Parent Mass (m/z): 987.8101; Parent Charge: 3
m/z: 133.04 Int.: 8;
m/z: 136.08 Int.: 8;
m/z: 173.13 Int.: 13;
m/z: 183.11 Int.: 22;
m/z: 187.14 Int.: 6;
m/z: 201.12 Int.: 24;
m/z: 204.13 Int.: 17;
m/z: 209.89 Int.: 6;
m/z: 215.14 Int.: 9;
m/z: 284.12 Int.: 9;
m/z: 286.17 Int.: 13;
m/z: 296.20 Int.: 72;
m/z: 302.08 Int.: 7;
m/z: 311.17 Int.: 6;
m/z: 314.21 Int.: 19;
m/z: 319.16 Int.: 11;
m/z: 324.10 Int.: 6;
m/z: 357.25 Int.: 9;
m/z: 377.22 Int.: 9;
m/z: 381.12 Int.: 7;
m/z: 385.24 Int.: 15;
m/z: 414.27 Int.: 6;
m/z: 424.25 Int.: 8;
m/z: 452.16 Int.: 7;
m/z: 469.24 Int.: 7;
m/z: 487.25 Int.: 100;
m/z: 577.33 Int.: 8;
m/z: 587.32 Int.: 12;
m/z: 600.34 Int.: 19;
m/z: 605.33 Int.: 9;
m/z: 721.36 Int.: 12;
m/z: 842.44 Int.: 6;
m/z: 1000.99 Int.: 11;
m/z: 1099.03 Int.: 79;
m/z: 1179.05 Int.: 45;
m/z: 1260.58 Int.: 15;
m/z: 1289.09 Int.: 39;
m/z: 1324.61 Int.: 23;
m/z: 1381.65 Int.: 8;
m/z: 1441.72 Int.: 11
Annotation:
C(cam) immonium: 133.04
Y immonium: 136.08
a2: 173.13
b2-H2O: 183.11
int. TL-CO: 187.14
b2: 201.12
y2: 204.13
int. TL: 215.14
int. PAD: 284.12
int. TLA: 286.17
b3-H2O: 296.20
b3: 314.21
y3: 319.16
int. YC[Carbamidomethyl]: 324.10
a4: 357.25
int. GYC[Carbamidomethyl]: 381.12
b4: 385.24
b5-H2O: 424.25
int. AGYC[Carbamidomethyl]: 452.16
y5-H2O: 469.24
y5: 487.25
a6: 577.33
b6-H2O: 587.32
y6: 600.34
b6: 605.33
y12^2: 721.36
y14^2: 842.44
y19^2: 1099.03
y20^2: 1179.05
y21^2: 1260.58
y22^2: 1289.09
y23^2: 1324.61
y12: 1441.72
Rank 1: VTLAGYC[Carbamidomethyl]PVSDDLEPC[Carbamidomethyl]RWEILPADGK
Reliability: 99%
Elemental formula: C130H201N33O42S2 | Calculated mass: 2960.4048 Da | Error: +1.2 ppm | Matched intensity: 93% | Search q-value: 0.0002

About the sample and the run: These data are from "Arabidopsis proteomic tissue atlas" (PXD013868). The sample is from Arabidopsis thaliana. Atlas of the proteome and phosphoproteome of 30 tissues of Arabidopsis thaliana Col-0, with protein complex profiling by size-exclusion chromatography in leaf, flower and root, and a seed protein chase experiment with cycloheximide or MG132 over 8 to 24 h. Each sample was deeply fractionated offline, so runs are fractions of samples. Proteolysis: trypsin. Data were collected with HCD fragmentation on Q Exactive HF.